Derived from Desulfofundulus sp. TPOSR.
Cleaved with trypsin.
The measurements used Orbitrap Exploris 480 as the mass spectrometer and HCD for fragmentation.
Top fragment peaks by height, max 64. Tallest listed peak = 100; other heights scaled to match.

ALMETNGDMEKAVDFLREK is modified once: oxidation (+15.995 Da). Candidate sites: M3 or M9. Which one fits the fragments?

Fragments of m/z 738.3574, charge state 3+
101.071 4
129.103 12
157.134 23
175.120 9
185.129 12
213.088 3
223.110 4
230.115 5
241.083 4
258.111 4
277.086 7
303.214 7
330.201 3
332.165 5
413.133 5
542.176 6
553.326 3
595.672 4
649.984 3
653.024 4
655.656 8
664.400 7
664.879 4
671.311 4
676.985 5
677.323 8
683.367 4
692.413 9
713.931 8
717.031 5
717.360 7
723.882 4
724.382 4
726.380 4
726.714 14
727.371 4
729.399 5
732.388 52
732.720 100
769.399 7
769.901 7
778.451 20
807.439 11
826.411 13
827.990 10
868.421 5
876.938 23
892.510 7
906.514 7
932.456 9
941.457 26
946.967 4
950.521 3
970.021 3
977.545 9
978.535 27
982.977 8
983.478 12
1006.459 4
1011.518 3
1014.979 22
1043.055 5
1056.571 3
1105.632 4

It is M3, and not M9, that fits y(14)^2 at 826.411, y(15)^2 at 876.938 and y(16)^2 at 941.457. The modification is located at M3, i.e. ALM[Oxidation]ETNGDMEKAVDFLREK.

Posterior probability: 99%
Peaks accounted for: 129.103 -> y(1)-18, 157.134 -> a(2), 185.129 -> b(2), 332.165 -> b(3), 553.326 -> y(9)^2, 676.985 -> y(17)^3, 677.323 -> y(17)^3 isotope, 683.367 -> y(11)^2, 692.413 -> y(5), 717.031 -> precursor-64^3, 717.360 -> precursor-64^3 isotope, 769.399 -> y(13)^2, 769.901 -> y(13)^2 isotope, 807.439 -> y(6), 826.411 -> y(14)^2, 868.421 -> y(15)-17^2, 876.938 -> y(15)^2, 906.514 -> y(7), 932.456 -> y(16)-18^2, 941.457 -> y(16)^2, 977.545 -> y(8), 982.977 -> y(17)-64^2, 983.478 -> y(17)-64^2 isotope, 1006.459 -> y(17)-17^2, 1014.979 -> y(17)^2, 1105.632 -> y(9)